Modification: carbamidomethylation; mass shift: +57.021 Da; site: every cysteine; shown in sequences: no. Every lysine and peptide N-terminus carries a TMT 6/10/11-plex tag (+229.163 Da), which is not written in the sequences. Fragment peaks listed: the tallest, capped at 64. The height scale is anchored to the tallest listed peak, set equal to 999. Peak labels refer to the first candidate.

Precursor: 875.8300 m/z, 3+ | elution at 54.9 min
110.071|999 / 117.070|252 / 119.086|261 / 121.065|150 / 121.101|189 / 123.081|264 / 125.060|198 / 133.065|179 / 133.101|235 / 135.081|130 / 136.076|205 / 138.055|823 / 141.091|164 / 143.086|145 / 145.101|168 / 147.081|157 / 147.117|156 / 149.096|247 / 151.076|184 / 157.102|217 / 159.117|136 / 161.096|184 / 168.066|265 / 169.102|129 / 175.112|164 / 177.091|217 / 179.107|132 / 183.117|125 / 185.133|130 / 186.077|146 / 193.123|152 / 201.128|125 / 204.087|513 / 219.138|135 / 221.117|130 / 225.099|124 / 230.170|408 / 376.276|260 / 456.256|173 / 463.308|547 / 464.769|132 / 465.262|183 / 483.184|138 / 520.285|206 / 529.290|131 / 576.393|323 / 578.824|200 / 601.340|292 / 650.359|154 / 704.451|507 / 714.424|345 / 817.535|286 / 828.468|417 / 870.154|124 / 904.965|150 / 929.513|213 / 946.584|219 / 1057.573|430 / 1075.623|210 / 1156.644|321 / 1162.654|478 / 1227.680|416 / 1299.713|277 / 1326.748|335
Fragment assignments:
110.07 → imm(H)
225.10 → internal HS
230.17 → whole tag
376.28 → y1
463.31 → y2
483.18 → internal HSEQ(deam)
576.39 → y3
601.34 → b3
650.36 → y9²⁺
704.45 → y4
714.42 → b4
817.54 → y5
828.47 → b5
870.15 → p-NH3³⁺
904.97 → b14²⁺
929.51 → b6
946.58 → y6
1057.57 → b7
1075.62 → y7
1156.64 → b8
1162.65 → y8
1227.68 → b9
1299.71 → y9
1326.75 → b10
Putative peptide: IEELNTQVAVHSEQ(deam)IQISK (prob. 0.99)
PTMs: deamidation on Q14; Formula: C109[13C]8H195N27[15N]2O38; Calculated monoisotopic mass: 2624.4427 Da; Share of listed intensity explained: 50%; Bond coverage: 16 of 18; Organism: Mus musculus; Precursor neutral mass: 2624.468 Da

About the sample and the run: The biological source of the sample is Mus musculus. This study builds a tissue-resolved N-glycoproteome and proteome atlas of adult male and female C57BL/6N mice across 19 tissues to find sex-linked glycosylation differences. For each tissue, digests from five male and five female mice plus a pooled reference were TMT11plex-labelled, then analysed as HILIC-enriched glycopeptide and unenriched peptide fractions. Sample details: strain: C57BL/6N; material: small intestine; extract: glycopeptide enriched (ZIC-HILIC); sex: 5 male and 5 female mice plus pooled reference in one TMT set. Digested with trypsin. Mass spectrometer: Orbitrap Exploris 240. Fragmentation method: HCD.